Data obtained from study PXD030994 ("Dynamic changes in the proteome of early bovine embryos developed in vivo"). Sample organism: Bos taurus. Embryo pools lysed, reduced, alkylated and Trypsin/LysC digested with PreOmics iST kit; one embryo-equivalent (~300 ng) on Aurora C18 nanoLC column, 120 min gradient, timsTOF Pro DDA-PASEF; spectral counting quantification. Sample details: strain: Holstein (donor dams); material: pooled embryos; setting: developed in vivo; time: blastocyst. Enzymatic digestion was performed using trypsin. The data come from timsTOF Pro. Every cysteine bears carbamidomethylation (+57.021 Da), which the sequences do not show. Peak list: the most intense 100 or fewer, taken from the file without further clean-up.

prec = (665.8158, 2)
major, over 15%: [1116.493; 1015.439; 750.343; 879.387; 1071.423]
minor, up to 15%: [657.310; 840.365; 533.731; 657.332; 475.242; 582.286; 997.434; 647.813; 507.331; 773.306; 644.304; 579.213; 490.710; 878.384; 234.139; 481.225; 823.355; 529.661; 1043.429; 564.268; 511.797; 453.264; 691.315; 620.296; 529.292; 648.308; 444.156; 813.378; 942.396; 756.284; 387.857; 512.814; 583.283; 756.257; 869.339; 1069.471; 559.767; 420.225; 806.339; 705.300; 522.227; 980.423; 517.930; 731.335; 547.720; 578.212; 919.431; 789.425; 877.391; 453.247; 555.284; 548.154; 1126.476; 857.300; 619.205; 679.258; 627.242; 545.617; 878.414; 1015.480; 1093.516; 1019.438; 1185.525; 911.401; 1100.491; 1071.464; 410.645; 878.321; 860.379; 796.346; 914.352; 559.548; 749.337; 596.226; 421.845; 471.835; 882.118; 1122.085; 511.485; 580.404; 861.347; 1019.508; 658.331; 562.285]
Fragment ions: y9 at 1116.493, y8 at 1015.439, b9 at 1071.423, parent-NH3^2+ at 657.310, b7 at 840.365, b5 at 582.286, y8-H2O at 997.434, y7 at 878.384, a9 at 1043.429, b5-H2O at 564.268, y5 at 620.296, y3 at 420.225, y6-H2O at 731.335, b4 at 453.247, b8 at 911.401, y7-H2O at 860.379, y6 at 749.337, y7-NH3 at 861.347
Call: TLTHEEEACLK (confidence 99%)
Chemical formula: C55H91N15O21S
Calculated monoisotopic mass: 1329.6235 Da
Precursor mass error: -4.8 ppm
Intensity explained: 44%
Cleavages seen: 8 of 10
Peptide ends: one end was not made by the enzyme
Residues whose order the peaks leave open: T1-L2, L10-K11